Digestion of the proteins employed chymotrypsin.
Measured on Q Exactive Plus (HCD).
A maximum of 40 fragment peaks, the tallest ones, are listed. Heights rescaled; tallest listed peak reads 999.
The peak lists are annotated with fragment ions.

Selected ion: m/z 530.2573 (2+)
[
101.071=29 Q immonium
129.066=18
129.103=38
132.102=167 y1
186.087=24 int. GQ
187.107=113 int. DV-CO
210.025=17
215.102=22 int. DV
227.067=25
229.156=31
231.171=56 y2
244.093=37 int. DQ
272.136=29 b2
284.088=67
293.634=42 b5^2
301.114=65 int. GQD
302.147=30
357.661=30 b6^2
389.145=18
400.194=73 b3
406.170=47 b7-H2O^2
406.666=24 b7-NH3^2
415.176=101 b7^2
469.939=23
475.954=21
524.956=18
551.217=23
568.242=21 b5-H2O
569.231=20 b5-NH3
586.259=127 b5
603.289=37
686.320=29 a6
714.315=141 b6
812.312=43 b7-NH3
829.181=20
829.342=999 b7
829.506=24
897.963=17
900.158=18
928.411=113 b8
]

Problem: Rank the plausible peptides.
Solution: RDQEGQDVL
Est. probability: 99%
Other contenders: none close

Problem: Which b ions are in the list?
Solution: b2, b3, b5, b6, b7 and b8.